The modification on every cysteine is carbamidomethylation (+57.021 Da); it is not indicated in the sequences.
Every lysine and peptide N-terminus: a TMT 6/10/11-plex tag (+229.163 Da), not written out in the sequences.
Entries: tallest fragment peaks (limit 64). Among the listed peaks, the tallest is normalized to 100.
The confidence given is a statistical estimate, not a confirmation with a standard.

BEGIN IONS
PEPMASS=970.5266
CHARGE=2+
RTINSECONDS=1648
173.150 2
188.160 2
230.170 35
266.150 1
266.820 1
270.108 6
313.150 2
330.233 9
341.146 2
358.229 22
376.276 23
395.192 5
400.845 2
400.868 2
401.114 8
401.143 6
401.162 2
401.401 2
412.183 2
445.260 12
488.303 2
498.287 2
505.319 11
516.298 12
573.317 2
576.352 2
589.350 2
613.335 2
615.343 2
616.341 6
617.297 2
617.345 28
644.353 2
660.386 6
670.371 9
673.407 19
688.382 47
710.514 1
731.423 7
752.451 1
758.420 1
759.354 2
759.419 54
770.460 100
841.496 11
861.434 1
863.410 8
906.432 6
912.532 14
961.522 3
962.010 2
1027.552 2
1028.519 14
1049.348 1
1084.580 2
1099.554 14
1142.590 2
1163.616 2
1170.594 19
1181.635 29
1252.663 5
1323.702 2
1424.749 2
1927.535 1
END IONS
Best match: QSATAAPGDAAPPAEK - firm
Modifications: only the fixed ones; Chemical formula: C78[13C]8H140N20[15N]2O28; Bonds covered: 15 of 15; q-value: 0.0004; Observed mass: 1939.039 Da; Order not fixed by the main ion series: none
What each peak is:
376.28 → y1
505.32 → y2
576.35 → y3
673.41 → y4
770.46 → y5
841.50 → y6
912.53 → y7
1027.55 → y8
1084.58 → y9
1181.64 → y10
1252.66 → y11
1323.70 → y12
1424.75 → y13
358.23 → b1
445.26 → b2
516.30 → b3
617.35 → b4
688.38 → b5
759.42 → b6
1028.52 → b9
1099.55 → b10
1170.59 → b11
752.45 → y5-H2O
1163.62 → y10-H2O
498.29 → b3-H2O
670.37 → b5-H2O
330.23 → a1
488.30 → a3
589.35 → a4
660.39 → a5
731.42 → a6
961.52 → precursor-H2O²⁺
962.01 → precursor-NH3²⁺
266.15 → int APP
270.11 → int PGD
341.15 → int APGD
395.19 → int PPAE
412.18 → int PGDAA
230.17 → tag ion

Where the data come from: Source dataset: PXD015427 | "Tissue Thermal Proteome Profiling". Taxonomy: Rattus norvegicus. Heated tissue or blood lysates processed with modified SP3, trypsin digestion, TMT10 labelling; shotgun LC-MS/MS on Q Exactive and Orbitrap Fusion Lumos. Proteins were digested with trypsin. The peptide ions were fragmented by HCD.